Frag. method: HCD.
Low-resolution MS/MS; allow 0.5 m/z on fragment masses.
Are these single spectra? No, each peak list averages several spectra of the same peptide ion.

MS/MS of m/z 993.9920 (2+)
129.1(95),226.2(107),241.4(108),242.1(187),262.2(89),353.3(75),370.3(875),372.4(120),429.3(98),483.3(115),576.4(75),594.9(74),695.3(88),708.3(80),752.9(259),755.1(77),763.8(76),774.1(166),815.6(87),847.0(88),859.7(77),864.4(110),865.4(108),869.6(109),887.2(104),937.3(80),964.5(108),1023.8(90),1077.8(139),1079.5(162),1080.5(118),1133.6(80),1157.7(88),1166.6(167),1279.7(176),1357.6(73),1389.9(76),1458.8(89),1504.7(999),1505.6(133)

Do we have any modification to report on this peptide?
No reportable modification.

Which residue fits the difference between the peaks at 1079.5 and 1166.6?
The difference is 87.1, which corresponds to serine (S), residue mass 87.0.

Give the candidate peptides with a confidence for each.
LQQLPQLSDVSSDWQDK
Confidence in the match: 0.99
Other contenders: none close

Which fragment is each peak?
  129.1 y1-H2O
  242.1 b2
  262.2 y2
  353.3 b3-NH3
  370.3 b3
  483.3 b4
  576.4 y4
  695.3 y12-H2O++
  708.3 b6
  752.9 y13++
  964.5 y8
  1023.8 b9
  1079.5 y9
  1080.5 y9 iso1
  1166.6 y10
  1279.7 y11 or b12-NH3
  1389.9 y12-H2O
  1504.7 y13
  1505.6 y13 iso1

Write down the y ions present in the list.
y2, y4, y8, y9, y10 and y13.